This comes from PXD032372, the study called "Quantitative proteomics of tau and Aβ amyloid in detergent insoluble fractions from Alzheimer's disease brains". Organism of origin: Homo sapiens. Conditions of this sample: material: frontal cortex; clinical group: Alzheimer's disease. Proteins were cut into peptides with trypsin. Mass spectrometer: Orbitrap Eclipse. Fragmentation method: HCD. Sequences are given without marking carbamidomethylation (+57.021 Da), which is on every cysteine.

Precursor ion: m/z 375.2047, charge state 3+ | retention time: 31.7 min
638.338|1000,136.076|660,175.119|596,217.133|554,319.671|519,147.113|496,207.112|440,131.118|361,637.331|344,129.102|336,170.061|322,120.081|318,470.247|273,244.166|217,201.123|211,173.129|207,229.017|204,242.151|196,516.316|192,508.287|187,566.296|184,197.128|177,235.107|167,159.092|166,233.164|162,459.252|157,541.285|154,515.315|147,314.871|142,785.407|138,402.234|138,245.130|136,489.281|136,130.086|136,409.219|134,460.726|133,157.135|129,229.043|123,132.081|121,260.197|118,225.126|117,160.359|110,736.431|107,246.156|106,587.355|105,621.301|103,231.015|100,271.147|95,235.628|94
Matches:
- LQPFPAHASR	99%
Modified residues: none
Molecular formula: C51H78N16O13
Explained intensity: 35%
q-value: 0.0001
Precursor neutral mass: 1122.592 Da
Identified fragments:
y6	638.34
y1	175.12
y6++	319.67
b6-NH3	637.33
imm F	120.08
y4	470.25
b2	242.15
b5-NH3	566.30
y5	541.29
y7	785.41
b2-NH3	225.13
y5++	271.15
y4++	235.63